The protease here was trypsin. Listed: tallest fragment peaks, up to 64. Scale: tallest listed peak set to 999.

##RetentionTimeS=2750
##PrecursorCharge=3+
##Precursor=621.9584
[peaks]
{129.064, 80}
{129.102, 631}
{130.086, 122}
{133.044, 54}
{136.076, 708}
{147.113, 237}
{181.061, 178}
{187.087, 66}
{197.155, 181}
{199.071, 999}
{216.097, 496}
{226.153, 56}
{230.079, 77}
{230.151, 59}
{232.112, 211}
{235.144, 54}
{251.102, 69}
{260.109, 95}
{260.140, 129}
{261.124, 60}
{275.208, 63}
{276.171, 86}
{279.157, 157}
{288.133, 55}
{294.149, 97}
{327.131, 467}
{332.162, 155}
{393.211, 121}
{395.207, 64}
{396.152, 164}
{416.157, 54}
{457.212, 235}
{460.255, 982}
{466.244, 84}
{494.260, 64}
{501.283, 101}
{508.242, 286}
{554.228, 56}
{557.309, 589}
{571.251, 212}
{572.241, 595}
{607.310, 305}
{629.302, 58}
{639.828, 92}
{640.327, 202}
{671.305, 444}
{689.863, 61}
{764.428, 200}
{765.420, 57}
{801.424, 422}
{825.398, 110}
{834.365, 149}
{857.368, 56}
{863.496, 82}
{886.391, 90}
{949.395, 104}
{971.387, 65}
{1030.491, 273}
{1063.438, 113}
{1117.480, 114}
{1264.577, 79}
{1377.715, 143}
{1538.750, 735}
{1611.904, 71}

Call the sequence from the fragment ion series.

Precursor m/z = 621.9584, charge = 3+, neutral mass = 1862.853 Da.

y ions read from the C-terminal end; the starting point is water plus a proton (19.018):
y1 147.113: +128.095 = K
y2 294.149: +147.036 = M(+15.99)
y3 457.212: +163.063 = Y
y4 572.241: +115.029 = D
y5 671.305: +99.064 = V
y6 834.365: +163.060 = Y
y7 949.395: +115.030 = D
y8 1063.438: +114.043 = N
Remainder from the last y ion to MH+: 800.42 = a gap, left open

The b ladder begins at 1.007 (a proton) and is read from the N-terminus:
b2 226.153: +225.146 = a gap that could be K + P
b4 460.255: +234.102 = a gap that could be A + Y, or F + S, or H + P
b5 557.309: +97.054 = P
b7 801.424: +244.115 = a gap that could be F + P, or L/I + M
b9 1030.491: +229.067 = a gap that could be D + N

From these steps alone: [225.146][234.102]P[244.115]NDYVDYM[Oxidation]K.

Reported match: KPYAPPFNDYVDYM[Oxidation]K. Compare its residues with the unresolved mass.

225.146: KP, 225.148 by calculation
234.102: YA, 234.100 by calculation
244.115: PF, 244.121 by calculation
Peptide mass: 1862.855 Da (calculated).

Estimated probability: 0.99
Assigned peaks: {"y1": 147.113, "y2": 294.149, "y3": 457.212, "y4": 572.241, "y5": 671.305, "y6": 834.365, "y7": 949.395, "y8": 1063.438, "b2": 226.153, "b4": 460.255, "b5": 557.309, "b5++": 279.157, "b7": 801.424, "b9": 1030.491, "y1-H2O": 129.102, "y1-NH3": 130.086, "y2-CH4SO": 230.151, "y3-CH4SO": 393.211, "y4-CH4SO": 508.242, "y4-H2O": 554.228, "y5-CH4SO": 607.310, "internal ND": 230.079, "internal PY": 261.124, "internal PYA": 332.162, "internal PPFND": 571.251, "imm Y": 136.076}